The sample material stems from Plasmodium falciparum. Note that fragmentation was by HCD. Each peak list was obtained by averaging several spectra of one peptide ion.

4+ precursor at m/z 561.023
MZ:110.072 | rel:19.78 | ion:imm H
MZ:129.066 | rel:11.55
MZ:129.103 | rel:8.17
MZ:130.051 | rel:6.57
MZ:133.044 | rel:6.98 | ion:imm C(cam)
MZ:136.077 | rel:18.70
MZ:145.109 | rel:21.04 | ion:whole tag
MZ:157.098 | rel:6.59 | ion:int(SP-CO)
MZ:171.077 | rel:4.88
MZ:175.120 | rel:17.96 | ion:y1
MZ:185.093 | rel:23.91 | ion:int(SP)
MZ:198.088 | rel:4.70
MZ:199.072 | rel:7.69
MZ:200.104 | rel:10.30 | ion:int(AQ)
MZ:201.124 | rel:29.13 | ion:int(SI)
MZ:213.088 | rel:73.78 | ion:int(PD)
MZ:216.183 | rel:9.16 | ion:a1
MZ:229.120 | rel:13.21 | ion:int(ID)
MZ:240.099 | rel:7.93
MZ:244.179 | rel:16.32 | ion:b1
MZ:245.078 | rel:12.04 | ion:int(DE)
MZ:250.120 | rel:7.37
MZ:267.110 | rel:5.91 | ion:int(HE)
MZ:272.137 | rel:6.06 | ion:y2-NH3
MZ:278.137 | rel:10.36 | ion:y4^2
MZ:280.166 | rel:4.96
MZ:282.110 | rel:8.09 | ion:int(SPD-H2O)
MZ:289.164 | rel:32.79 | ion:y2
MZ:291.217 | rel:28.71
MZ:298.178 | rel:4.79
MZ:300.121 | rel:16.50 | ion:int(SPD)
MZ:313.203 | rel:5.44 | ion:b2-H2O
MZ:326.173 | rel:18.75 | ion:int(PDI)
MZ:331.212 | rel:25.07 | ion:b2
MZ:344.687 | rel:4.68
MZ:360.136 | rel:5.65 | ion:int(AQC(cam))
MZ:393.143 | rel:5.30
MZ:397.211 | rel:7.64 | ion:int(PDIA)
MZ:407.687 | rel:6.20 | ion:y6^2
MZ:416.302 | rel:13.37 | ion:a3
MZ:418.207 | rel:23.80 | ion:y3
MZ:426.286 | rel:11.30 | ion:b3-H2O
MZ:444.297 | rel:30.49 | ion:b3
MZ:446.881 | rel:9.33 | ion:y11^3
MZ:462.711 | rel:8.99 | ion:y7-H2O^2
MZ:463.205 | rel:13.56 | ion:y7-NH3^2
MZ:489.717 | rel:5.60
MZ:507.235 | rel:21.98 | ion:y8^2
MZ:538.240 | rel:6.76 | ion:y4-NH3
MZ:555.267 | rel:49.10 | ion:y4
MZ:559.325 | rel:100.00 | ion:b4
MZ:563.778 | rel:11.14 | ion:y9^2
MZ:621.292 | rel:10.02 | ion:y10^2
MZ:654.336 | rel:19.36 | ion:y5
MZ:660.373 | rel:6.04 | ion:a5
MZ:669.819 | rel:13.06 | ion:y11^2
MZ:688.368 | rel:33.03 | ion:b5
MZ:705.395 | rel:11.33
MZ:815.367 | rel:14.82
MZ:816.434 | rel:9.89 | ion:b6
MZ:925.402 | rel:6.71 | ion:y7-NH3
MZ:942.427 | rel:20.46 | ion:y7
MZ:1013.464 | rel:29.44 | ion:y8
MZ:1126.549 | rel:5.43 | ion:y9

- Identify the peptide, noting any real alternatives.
  (itraq4)-VSIDEQSPDIAQC(cam)VHENR
Match confidence: high, 99%

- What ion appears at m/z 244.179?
  The m/z 244.179 peak is b1, meaning the first residue (V), charge 1+.